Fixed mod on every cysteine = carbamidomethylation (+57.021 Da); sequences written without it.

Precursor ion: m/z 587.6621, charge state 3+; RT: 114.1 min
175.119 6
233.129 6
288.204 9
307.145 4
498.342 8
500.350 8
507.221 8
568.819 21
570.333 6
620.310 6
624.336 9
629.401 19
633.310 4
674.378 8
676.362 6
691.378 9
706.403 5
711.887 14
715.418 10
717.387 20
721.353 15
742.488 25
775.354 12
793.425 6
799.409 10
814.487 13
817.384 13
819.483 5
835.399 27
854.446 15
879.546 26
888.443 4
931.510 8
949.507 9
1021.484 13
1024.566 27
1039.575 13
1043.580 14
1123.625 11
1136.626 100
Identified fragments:
676.362 y12 2+
711.887 y13 2+
717.387 y6
799.409 b16-NH3 2+
854.446 y7
949.507 y8-H2O
1024.566 y9
1123.625 y10
Suggested sequence: GAPLAEVVGLHSNLQQK
Probability correct: 90%
Modifications: none; Monoisotopic mass: 1759.9581 Da; Precursor error: +3.6 ppm; Explained intensity: 20%; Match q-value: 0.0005; Source protein: ATP-dependent RNA helicase (BN1205_017900, V4ZWE9)

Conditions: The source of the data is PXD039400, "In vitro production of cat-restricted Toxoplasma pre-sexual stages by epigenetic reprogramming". Organisms in this study: Homo sapiens and Toxoplasma gondii RH. Sample details: strain: RH AP2XII-1 mAID / AP2XI-2 mAID; material: infected human foreskin fibroblast cells; genotype: AP2XII-1 and AP2XI-2 conditional double knockdown (auxin-inducible degron); treatment: indole-3-acetic acid (AP2 depletion); time: 48 h; medium: DMEM with 10% fetal bovine serum. For digestion, trypsin was used. What were the spectra measured on? Q Exactive HF.